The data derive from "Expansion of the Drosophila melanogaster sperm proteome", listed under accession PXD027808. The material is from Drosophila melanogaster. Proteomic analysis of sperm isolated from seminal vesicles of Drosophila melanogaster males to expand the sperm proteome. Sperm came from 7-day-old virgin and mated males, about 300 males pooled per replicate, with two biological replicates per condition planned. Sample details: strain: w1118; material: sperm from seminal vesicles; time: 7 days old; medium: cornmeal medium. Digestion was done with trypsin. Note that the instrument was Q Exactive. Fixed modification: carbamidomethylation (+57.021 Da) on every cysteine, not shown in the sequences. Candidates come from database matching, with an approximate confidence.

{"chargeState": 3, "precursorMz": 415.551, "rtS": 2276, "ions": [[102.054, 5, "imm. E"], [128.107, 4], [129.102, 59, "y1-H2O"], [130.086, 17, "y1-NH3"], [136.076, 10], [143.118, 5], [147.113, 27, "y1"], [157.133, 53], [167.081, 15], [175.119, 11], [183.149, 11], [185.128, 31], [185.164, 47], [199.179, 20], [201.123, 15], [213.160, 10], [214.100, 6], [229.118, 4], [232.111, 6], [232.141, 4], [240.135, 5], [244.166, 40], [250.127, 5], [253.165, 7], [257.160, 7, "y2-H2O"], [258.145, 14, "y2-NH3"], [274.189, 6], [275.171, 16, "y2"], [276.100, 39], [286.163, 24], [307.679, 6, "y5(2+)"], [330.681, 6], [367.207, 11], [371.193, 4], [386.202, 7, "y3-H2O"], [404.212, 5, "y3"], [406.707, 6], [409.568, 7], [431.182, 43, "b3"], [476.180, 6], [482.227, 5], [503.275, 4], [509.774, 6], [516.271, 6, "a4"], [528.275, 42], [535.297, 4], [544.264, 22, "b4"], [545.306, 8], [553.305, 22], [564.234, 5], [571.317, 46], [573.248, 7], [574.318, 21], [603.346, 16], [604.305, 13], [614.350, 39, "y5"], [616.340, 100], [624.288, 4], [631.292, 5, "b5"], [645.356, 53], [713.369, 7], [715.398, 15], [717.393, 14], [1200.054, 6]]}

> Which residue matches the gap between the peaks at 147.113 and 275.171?
The gap equals 128.058 and corresponds to glutamine (Q), which has a residue mass of 128.059.

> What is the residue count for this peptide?
Length: 10 residues.

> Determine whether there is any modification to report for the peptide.
No, there is none to report.

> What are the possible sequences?
RCNLSPIEQK
Confidence in the match: 0.99
Not ruled out: n/a

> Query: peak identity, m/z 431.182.
m/z 431.182 corresponds to b3, i.e. the first 3 residues (RCN), charge 1+.

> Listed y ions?
y1, y2, y3 and y5.

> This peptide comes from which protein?
FI21268p1 (anon-WO0140519.53, Q8IRH9), residues 364 to 373 (other genes whose proteins hold it: 1).